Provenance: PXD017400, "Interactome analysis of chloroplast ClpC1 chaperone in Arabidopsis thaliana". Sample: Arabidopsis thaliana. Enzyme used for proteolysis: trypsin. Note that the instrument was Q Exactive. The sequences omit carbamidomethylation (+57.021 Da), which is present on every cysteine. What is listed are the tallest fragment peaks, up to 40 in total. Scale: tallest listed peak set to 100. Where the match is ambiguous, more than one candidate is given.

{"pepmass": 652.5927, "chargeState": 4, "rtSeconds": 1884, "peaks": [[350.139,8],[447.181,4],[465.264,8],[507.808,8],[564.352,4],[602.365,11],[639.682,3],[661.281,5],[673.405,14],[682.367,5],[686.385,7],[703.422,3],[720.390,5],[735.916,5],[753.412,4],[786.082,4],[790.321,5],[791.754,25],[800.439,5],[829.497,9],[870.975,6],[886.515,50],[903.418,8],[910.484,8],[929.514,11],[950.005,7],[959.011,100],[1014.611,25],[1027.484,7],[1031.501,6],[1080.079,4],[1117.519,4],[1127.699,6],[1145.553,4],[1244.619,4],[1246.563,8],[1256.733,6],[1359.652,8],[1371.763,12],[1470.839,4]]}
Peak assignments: y6 at 602.365 | y7 at 673.405 | y9 at 829.497 | y10 at 886.515 | y11 at 1014.611 | y11²⁺ at 507.808 | y12 at 1127.699 | y12²⁺ at 564.352 | y13 at 1256.733 | y14 at 1371.763 | y14²⁺ at 686.385 | y15 at 1470.839 | y15²⁺ at 735.916 | y16²⁺ at 800.439 | y18²⁺ at 910.484 | y19²⁺ at 959.011 | y19³⁺ at 639.682 | y21²⁺ at 1080.079 | y21³⁺ at 720.390 | y22³⁺ at 753.412 | y23³⁺ at 791.754 | b3 at 350.139 | y19-H2O²⁺ at 950.005 | int PGYEVD at 661.281
First choice: SFDVNKPGYEVDEIKGGVAGGSILR 0.99
Mods: none; Chemical formula: C115H183N31O38; Precursor mass error: +2.9 ppm; Matched intensity: 78%; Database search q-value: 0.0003; Neutral mass: 2606.342 Da